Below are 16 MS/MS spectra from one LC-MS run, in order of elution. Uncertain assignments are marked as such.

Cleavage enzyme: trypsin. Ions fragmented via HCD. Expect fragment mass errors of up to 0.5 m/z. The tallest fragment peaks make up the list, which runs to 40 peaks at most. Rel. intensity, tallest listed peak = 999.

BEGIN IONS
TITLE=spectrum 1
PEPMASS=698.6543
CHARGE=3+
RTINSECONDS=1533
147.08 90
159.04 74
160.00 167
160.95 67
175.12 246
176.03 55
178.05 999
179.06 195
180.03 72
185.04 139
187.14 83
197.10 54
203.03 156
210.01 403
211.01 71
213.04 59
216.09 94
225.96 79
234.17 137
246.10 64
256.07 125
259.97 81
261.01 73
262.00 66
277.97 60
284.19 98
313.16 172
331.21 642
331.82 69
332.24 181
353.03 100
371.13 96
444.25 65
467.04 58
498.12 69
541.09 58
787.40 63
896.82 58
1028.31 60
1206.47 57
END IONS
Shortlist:
#1 N(deam)SVSSEETDDNKQNTLPSK: 90%
Monoisotopic mass: 2092.9397 Da
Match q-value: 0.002
Residues whose order the peaks leave open: N1-S2, S4-K12, Q13-T15
Peaks accounted for: 147.08 (y1) | 175.12 (a2) | 185.04 (b2-H2O) | 203.03 (b2) | 216.09 (y2-H2O) | 234.17 (y2) | 284.19 (b3-H2O) | 313.16 (y3-H2O) | 331.21 (y3) | 371.13 (b4-H2O) | 444.25 (y4) | 787.40 (y7) | 896.82 (y16^2)

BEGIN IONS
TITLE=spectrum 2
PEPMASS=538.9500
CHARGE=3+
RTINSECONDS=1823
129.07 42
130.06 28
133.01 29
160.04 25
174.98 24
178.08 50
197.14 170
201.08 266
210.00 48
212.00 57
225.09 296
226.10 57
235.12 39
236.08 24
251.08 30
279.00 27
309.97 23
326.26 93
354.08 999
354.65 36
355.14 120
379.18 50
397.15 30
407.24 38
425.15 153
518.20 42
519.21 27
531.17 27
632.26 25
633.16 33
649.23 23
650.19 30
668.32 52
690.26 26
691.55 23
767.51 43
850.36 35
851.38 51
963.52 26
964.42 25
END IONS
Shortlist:
#1 HPQEASVVVHQVER: 85%
Monoisotopic mass: 1613.8274 Da
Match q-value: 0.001
Residues whose order the peaks leave open: H1-P2, Q3-S6, Q11-E13
Peaks accounted for: 174.98 (y1) | 235.12 (b2) | 531.17 (y4) | 632.26 (b6-H2O) | 633.16 (b6-NH3) | 650.19 (b6) | 668.32 (y5) | 767.51 (y6)

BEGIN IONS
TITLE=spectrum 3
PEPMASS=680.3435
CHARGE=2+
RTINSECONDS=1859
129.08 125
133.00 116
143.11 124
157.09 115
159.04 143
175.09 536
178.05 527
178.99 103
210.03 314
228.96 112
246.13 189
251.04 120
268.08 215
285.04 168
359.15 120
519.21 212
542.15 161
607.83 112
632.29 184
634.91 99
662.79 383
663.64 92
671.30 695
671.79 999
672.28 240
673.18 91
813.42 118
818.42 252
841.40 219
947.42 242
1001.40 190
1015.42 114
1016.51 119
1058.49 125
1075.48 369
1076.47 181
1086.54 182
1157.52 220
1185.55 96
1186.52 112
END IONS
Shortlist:
#1 QRQEE(cam)LC(cam)LAR: 85%
Monoisotopic mass: 1358.6725 Da
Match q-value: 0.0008
Residues whose order the peaks leave open: Q1-R2
Peaks accounted for: 157.09 (y1-H2O) | 175.09 (y1) | 246.13 (y2) | 268.08 (b2-NH3) | 285.04 (b2) | 359.15 (y3) | 519.21 (y4) | 542.15 (b4) | 632.29 (y5) | 671.30 (precursor-H2O^2) | 813.42 (a6) | 818.42 (y6) | 841.40 (b6) | 947.42 (y7) | 1001.40 (b7) | 1058.49 (y8-NH3) | 1075.48 (y8) | 1076.47 (y8 isotope) | 1086.54 (a8) | 1157.52 (a9) | 1185.55 (b9)

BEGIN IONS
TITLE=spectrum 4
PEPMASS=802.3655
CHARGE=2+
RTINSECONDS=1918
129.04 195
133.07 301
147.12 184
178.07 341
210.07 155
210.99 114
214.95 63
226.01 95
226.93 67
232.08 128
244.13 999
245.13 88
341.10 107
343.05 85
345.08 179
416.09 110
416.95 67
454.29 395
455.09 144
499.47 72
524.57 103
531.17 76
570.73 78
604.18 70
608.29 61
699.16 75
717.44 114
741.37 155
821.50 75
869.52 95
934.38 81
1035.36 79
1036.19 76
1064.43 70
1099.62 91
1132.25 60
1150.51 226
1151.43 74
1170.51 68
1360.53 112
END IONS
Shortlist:
#1 N(deam)SC(cam)AADDKATDPLPK: 98%
Monoisotopic mass: 1602.7196 Da
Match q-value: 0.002
Residues whose order the peaks leave open: N1-A4, P12-L13
Peaks accounted for: 129.04 (y1-H2O) | 147.12 (y1) | 244.13 (y2) | 345.08 (b3-H2O) | 416.09 (b4-H2O) | 454.29 (y4) | 741.37 (y7) | 869.52 (y8) | 934.38 (b9) | 1035.36 (b10) | 1099.62 (y10) | 1150.51 (b11) | 1151.43 (b11 isotope) | 1170.51 (y11) | 1360.53 (b13)

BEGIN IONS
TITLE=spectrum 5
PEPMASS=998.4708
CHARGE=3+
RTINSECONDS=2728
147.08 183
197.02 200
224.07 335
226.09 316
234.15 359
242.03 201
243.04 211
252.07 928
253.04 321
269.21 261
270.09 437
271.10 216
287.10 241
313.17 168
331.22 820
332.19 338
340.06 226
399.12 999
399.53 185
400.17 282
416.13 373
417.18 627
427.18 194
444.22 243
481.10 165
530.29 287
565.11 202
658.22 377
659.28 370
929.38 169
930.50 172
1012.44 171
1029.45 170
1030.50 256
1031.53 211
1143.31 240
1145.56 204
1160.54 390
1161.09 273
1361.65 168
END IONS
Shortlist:
#1 (cam)-QTFLEPQNSVSSEETDDNKQNTLPSK: 35%
Peaks accounted for: 147.08 (y1) | 234.15 (y2) | 270.09 (b2-NH3) | 287.10 (b2) | 313.17 (y3-H2O) | 331.22 (y3) | 416.13 (b3-H2O) | 417.18 (b3-NH3) | 427.18 (y4-NH3) | 444.22 (y4) | 530.29 (b4-NH3) | 658.22 (b5-H2O) | 1012.44 (y9-NH3) | 1029.45 (y9)

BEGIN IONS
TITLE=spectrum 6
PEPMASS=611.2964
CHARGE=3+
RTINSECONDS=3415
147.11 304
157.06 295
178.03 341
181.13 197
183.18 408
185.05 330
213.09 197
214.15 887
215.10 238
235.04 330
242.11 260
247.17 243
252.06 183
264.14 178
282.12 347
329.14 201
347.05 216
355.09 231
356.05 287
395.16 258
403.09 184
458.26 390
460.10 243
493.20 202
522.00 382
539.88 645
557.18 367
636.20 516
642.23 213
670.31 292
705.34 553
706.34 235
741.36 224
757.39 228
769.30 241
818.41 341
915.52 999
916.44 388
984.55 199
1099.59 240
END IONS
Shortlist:
#1 (cam)-ALSM(ox)C(cam)PPSPLGC(cam)ELVK: 65%
Peaks accounted for: 147.11 (y1) | 214.15 (a2) | 242.11 (b2) | 329.14 (b3) | 458.26 (y8^2) | 493.20 (y9-NH3^2 or y9-H2O^2) | 636.20 (b5) | 670.31 (y12-NH3^2 or y12-H2O^2) | 705.34 (y6) | 706.34 (y6 isotope) | 818.41 (y7) | 915.52 (y8) | 916.44 (y8 isotope) | 1099.59 (y10)

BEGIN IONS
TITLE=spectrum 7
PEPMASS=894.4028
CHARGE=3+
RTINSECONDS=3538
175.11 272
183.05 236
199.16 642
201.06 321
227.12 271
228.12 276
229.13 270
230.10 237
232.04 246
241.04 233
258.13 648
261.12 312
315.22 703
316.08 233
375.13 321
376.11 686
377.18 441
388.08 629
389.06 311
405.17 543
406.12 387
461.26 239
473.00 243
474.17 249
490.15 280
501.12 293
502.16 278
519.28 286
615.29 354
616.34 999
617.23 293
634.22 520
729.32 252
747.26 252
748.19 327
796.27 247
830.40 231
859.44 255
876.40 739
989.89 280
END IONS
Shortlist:
#1 LAC(cam)C(cam)VVGLC(cam)GPGPWAHQAQEN(deam)AER: 60%
Peaks accounted for: 175.11 (y1) | 375.13 (y3) | 490.15 (y4) | 729.32 (y6-H2O) | 747.26 (y6) | 748.19 (y13^2) | 796.27 (y14^2) | 859.44 (b16-H2O^2) | 989.89 (y18^2)

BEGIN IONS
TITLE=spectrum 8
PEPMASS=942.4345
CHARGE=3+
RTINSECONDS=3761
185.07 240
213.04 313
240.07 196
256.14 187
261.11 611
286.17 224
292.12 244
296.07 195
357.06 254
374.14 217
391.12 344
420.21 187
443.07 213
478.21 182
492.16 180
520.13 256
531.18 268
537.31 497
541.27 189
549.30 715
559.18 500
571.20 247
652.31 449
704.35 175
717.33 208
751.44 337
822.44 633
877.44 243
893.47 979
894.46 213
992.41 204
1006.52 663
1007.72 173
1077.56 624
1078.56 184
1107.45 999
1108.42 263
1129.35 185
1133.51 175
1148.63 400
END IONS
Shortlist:
#1 AGYKEPAC(cam)DDPDTEQAALAAVDYINK: 99%
Monoisotopic mass: 2824.2862 Da
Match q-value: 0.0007
Residues whose order the peaks leave open: A1-Y3, P6-A7, P11-Q15, N25-K26
Peaks accounted for: 261.11 (y2) | 292.12 (b3) | 374.14 (y3) | 420.21 (b4) | 531.18 (b5-H2O) | 537.31 (y4) | 549.30 (b5) | 652.31 (y5) | 717.33 (b7) | 751.44 (y6) | 822.44 (y7) | 877.44 (b8) | 893.47 (y8) | 894.46 (y8 isotope) | 992.41 (b9) | 1006.52 (y9) | 1077.56 (y10) | 1078.56 (y10 isotope) | 1107.45 (b10) | 1108.42 (b10 isotope) | 1148.63 (y11)

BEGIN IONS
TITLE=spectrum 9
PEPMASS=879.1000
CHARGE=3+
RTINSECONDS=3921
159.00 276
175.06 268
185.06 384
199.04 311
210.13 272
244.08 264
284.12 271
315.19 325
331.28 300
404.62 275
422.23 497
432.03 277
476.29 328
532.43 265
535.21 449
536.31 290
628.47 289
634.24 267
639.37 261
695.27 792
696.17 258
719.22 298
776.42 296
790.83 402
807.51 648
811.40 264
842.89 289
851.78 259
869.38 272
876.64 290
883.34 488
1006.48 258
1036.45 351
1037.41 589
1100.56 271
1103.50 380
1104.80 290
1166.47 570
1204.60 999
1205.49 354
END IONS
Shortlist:
#1 SPVFLYEDH(cam)TGKPAPEDYPLFR: 30%
#2 SPVFLYEDHTGK(cam)PAPEDYPLFR: 5%
Peaks accounted for (first sequence): 175.06 (y1) | 185.06 (b2) | 284.12 (b3) | 476.29 (b8^2) | 532.43 (y4) | 695.27 (y5) | 696.17 (y5 isotope) | 842.89 (y14^2) | 1036.45 (y8) | 1103.50 (y18^2) | 1204.60 (y10) | 1205.49 (y10 isotope)

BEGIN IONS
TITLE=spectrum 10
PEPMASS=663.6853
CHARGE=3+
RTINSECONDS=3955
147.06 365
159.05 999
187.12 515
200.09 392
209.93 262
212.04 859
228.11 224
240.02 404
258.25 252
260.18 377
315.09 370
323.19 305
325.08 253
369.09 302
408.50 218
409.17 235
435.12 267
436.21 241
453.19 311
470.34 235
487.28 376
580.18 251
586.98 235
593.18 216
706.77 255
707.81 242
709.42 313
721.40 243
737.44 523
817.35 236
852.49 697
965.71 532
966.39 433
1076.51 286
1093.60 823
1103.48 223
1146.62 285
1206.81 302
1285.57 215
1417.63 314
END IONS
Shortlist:
#1 DAQQEPNIQLDHLNLLK: 99%
Monoisotopic mass: 1988.0327 Da
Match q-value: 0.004
Residues whose order the peaks leave open: D1-Q3, Q4-E5, P6-N7, H12-L13, N14-L15
Peaks accounted for: 147.06 (y1) | 159.05 (a2) | 187.12 (b2 or y3^2) | 260.18 (y2) | 315.09 (b3) | 470.34 (y4-NH3) | 487.28 (y4) | 709.42 (y12^2) | 737.44 (y6) | 852.49 (y7) | 965.71 (y8) | 1076.51 (y9-NH3) | 1093.60 (y9) | 1206.81 (y10)

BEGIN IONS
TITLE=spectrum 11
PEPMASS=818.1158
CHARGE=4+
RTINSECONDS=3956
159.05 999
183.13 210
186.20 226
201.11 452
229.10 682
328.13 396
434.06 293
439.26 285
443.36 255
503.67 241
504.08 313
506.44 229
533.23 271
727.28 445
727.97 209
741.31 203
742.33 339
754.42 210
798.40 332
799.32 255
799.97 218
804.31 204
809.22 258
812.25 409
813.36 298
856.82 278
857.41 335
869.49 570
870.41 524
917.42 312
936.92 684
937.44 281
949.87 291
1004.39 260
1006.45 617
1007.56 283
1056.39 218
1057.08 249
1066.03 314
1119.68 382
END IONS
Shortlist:
#1 VEVYYDGQWGTVC(cam)DDDFTIHAAH(cam)VVC(cam)R: 70%
Peaks accounted for: 159.05 (immonium W) | 201.11 (a2) | 229.10 (b2) | 328.13 (b3) | 434.06 (y3) | 503.67 (y8^2) | 533.23 (y4) | 727.28 (y5) | 741.31 (a6) | 798.40 (y6) | 856.82 (y14^2) | 869.49 (y7) | 936.92 (y15^2) | 1006.45 (y8) | 1007.56 (y8 isotope) | 1056.39 (y18-H2O^2) | 1119.68 (y9)

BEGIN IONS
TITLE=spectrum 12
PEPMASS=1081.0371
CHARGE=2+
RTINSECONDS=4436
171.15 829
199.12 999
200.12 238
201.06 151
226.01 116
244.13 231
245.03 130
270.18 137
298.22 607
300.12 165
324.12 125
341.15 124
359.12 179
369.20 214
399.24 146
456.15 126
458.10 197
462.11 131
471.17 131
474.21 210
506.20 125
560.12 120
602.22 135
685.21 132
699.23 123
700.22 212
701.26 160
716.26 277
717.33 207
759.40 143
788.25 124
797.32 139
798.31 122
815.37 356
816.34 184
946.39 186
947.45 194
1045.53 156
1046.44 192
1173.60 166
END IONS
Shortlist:
#1 VVVAENFDEIVNNEDKDVL: 90%
Monoisotopic mass: 2160.0586 Da
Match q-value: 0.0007
Residues whose order the peaks leave open: E5-F7, D8-I10, N12-D15, K16-L19
Peaks accounted for: 171.15 (a2) | 199.12 (b2) | 270.18 (a3) | 298.22 (b3) | 341.15 (a4) | 369.20 (b4) | 474.21 (y4) | 759.40 (b7) | 815.37 (y7-NH3) | 816.34 (y7-NH3 isotope) | 946.39 (y8) | 1045.53 (y9)

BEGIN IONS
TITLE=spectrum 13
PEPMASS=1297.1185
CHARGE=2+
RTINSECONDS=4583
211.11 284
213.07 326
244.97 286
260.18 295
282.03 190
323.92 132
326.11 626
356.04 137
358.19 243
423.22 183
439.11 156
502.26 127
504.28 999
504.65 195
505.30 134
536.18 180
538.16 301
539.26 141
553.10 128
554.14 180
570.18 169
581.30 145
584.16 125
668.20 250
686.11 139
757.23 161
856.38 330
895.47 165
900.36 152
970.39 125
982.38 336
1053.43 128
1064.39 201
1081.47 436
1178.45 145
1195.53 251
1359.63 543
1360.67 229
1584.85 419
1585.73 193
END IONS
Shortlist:
#1 EDPDPLDLNPQPEESQDAVPFLK: 90%
Monoisotopic mass: 2592.2231 Da
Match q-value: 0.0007
Residues whose order the peaks leave open: E1-D2, P3-P5, L6-L8, P10-Q11, P12-V19, P20-F21, L22-K23
Peaks accounted for: 244.97 (b2) | 260.18 (y2) | 323.92 (b3-H2O) | 439.11 (b4-H2O) | 504.28 (y4) | 536.18 (b5-H2O) | 554.14 (b5) | 895.47 (b8) | 900.36 (y8-NH3) | 1359.63 (y12) | 1360.67 (y12 isotope) | 1584.85 (y14) | 1585.73 (y14 isotope)

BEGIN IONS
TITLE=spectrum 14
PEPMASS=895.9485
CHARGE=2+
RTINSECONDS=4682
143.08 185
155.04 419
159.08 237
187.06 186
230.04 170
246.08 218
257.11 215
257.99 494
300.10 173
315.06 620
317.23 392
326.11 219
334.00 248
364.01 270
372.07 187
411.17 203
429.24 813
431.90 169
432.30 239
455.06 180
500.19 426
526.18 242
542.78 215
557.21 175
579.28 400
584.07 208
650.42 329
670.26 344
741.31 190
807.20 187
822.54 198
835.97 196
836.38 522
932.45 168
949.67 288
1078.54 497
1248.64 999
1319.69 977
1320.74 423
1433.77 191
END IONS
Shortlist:
#1 GPC(cam)RAGIELWAFDAVK with an M+1 precursor: 90%
Monoisotopic mass: 1788.8981 Da
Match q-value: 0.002
Residues whose order the peaks leave open: G1-P2, G6-I7
Peaks accounted for: 155.04 (b2) | 159.08 (immonium W) | 246.08 (y2) | 300.10 (y3-NH3) | 315.06 (b3) | 317.23 (y3) | 432.30 (y4) | 579.28 (y5) | 650.42 (y6) | 822.54 (b15^2) | 836.38 (y7) | 932.45 (y8-NH3) | 949.67 (y8) | 1078.54 (y9) | 1248.64 (y11) | 1319.69 (y12) | 1320.74 (y12 isotope)

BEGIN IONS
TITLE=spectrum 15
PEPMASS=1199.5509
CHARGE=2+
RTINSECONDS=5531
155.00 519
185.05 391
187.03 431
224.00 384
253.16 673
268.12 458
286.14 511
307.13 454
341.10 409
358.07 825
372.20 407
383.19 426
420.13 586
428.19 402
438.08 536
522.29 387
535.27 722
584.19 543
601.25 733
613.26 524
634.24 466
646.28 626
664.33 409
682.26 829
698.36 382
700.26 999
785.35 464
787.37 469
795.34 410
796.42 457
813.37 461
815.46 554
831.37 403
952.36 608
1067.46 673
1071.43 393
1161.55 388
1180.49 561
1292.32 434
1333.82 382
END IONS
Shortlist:
#1 GPSTLDELFEELDKNGDGEVSF: 90%
Monoisotopic mass: 2397.0860 Da
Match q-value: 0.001
Residues whose order the peaks leave open: G1-P2, S3-E7, F9-E11, K14-V20, S21-F22
Peaks accounted for: 155.00 (b2) | 224.00 (b3-H2O) | 253.16 (y2) | 428.19 (a5) | 682.26 (b7-H2O) | 700.26 (b7) | 785.35 (a8) | 795.34 (b8-H2O) | 813.37 (b8) | 952.36 (y9) | 1067.46 (y10) | 1071.43 (b10-H2O) | 1180.49 (y11)

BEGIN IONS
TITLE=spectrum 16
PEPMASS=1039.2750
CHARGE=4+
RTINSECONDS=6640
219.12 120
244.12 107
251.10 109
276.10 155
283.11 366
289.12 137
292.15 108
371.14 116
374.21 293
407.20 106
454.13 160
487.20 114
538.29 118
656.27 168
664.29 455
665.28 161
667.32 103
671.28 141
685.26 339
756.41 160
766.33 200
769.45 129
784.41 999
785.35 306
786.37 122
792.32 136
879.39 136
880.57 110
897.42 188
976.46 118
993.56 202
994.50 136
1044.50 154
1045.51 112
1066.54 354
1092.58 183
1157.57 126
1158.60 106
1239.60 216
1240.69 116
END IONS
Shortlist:
#1 LHTDAFVPGQPFELQFLVLENEYQVFVNSKPIC(cam)QF: 90%
Monoisotopic mass: 4153.0659 Da
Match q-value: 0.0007
Residues whose order the peaks leave open: L1-H2, T3-A5, P8-Q10, P11-F12, E13-V25, P31-I32, C33-F35
Peaks accounted for: 251.10 (b2) | 276.10 (y2-H2O) | 454.13 (y3) | 538.29 (b5) | 656.27 (b12^2) | 664.29 (y5) | 665.28 (y5 isotope) | 667.32 (b6-H2O) | 685.26 (b6) | 756.41 (a7) | 766.33 (b7-H2O) | 784.41 (b7) | 785.35 (b7 isotope) | 792.32 (y6) | 879.39 (y7) | 976.46 (y8-NH3) | 993.56 (y8) | 994.50 (y8 isotope) | 1066.54 (b10) | 1092.58 (y9) | 1239.60 (y10) | 1240.69 (y10 isotope)